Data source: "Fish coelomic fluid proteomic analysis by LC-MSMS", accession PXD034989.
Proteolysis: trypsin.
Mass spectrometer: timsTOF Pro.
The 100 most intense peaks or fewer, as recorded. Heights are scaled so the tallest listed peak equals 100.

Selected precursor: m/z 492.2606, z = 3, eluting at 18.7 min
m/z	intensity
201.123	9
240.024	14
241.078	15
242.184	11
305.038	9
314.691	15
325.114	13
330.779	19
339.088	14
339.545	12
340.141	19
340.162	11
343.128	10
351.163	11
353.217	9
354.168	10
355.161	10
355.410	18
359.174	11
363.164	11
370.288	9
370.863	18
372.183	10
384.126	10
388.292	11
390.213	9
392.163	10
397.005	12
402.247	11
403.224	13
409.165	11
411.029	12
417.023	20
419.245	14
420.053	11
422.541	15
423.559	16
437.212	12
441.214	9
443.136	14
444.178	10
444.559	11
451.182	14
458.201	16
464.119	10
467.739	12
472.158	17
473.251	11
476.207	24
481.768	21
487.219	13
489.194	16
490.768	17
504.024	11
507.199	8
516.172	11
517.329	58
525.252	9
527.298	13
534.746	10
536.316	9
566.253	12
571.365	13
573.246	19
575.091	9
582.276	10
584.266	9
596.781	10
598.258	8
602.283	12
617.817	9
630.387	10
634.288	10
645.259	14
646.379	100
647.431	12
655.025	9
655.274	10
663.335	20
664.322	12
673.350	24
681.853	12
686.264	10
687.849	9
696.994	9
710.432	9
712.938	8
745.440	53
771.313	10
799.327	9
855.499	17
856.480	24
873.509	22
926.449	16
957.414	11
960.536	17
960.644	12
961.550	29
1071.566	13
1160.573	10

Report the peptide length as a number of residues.
Residues: 13.

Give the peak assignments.
y_3 +LKK	388.292
y_4 +E	517.329
y_5 +E	646.379
y_6 +V	745.440
y_7 +Q	873.509
y_8 +S	960.536
b_6	602.283
y_5-H2O²⁺	314.691
y_7-H2O	855.499
y_7-NH3	856.480
y_9-H2O	1071.566
b_6-H2O	584.266

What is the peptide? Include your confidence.
LQGSESQVEELKK, probability 99%